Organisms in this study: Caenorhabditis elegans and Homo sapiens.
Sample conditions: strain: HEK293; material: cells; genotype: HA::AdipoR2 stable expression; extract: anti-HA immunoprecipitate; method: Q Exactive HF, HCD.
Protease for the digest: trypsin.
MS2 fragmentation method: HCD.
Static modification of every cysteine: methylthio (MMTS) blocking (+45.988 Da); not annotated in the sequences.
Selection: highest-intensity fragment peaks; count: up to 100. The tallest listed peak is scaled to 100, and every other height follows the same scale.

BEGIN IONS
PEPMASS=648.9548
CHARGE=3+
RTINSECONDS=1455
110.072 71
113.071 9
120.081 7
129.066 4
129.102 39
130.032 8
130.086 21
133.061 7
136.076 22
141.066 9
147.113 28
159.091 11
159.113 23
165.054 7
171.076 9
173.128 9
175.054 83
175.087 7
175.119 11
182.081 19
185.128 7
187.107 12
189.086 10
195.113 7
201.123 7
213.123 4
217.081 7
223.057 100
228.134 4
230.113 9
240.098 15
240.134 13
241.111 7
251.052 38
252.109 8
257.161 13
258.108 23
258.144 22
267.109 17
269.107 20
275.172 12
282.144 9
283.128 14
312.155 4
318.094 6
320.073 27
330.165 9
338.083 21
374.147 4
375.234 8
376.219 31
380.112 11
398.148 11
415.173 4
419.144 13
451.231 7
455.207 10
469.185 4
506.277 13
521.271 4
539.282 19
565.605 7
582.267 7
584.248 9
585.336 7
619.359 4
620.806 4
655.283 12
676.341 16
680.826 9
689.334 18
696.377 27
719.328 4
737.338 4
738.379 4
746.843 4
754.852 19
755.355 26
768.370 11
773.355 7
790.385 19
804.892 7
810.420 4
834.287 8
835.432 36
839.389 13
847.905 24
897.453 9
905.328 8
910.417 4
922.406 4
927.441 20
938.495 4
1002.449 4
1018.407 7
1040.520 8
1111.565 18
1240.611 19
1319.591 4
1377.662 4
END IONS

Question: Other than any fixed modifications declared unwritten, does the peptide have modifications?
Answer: No reportable modification.

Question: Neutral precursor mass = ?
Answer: Subtract 1.00728 from the m/z and multiply the result by 3: 1943.843 Da.

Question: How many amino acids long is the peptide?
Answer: Number of residues: 16.

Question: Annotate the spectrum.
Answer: 147.11 (y1 +K) | 275.17 (y2 +Q) | 376.22 (y3 +T) | 539.28 (y4 +Y) | 676.34 (y5 +H) | 790.39 (y6 +N) | 927.44 (y7 +H) | 1040.52 (y8 +L) | 1111.57 (y9 +A) | 1240.61 (y10 +E) | 620.81 (y10^2+) | 1377.66 (y11 +H) | 689.33 (y11^2+) | 754.85 (y12^2+ +M) | 847.91 (y14^2+ +SV) | 565.61 (y14^3+) | 922.41 (y15^2+ +C) | 251.05 (b2 +TC) | 338.08 (b3 +S) | 834.29 (b7) | 905.33 (b8 +A) | 1018.41 (b9 +L) | 129.10 (y1-H2O) | 130.09 (y1-NH3) | 257.16 (y2-H2O) | 258.14 (y2-NH3) | 521.27 (y4-H2O) | 330.17 (y5-NH3^2+) | 773.36 (y6-NH3) | 910.42 (y7-NH3) | 680.83 (y11-NH3^2+) | 839.39 (y14-NH3^2+) | 320.07 (b3-H2O) | 419.14 (b4-H2O) | 223.06 (a2) | 159.11 (int(SV-CO)) | 185.13 (int(AL)) | 187.11 (int(SV)) | 230.11 (int(TQ)) | 241.11 (int(MH-CO)) | 252.11 (int(HN)) | 267.11 (int(HE)) | 269.11 (int(MH)) | 398.15 (int(MHE)) | 415.17 (int(NHY)) | 451.23 (int(HEAL)) | 455.21 (int(SVMH)) | 469.19 (int(MHEA)) | 110.07 (Imm-H) | 136.08 (Imm-Y) | 755.36 (y12^2+ iso1)

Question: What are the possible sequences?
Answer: {"TCSVMHEALHNHYTQK": 0.99}